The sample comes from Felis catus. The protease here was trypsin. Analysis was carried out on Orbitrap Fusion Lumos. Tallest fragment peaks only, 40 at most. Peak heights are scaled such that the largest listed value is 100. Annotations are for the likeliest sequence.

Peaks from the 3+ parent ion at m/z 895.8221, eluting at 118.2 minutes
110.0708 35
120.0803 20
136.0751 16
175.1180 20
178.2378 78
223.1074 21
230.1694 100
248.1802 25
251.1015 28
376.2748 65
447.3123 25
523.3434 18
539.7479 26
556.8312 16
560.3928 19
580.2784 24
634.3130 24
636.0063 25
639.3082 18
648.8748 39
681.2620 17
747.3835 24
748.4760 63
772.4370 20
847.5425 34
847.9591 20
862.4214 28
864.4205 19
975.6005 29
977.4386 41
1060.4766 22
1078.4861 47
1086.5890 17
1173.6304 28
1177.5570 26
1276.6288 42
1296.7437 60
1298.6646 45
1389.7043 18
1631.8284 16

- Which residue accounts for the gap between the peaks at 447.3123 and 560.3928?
  The gap amounts to 113.0805; the matching residue is leucine or isoleucine (L/I) at residue mass 113.0841.

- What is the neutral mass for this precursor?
  That works out to 2684.444 Da: (m/z − 1.00728) × 3.

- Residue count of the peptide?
  Its length is 21 residues.

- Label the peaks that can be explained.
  {"110.0708": "immonium H", "230.1694": "whole tag", "376.2748": "y1", "447.3123": "y2", "556.8312": "y8^2", "560.3928": "y3", "634.3130": "b4", "648.8748": "y10^2", "747.3835": "b5", "748.4760": "y5", "847.5425": "y6", "862.4214": "b6", "975.6005": "y7", "977.4386": "b7", "1060.4766": "b8-H2O", "1078.4861": "b8", "1177.5570": "b9", "1276.6288": "b10", "1296.7437": "y10", "1389.7043": "b11"}

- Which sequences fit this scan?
  [TMT6plex]-DSAMIDDTVVIPSHQVSTLAK[TMT6plex]
Assignment confidence: 99%

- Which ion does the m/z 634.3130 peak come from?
  The peak at m/z 634.3130 is b4: the first 4 residues (DSAM), charge 1+.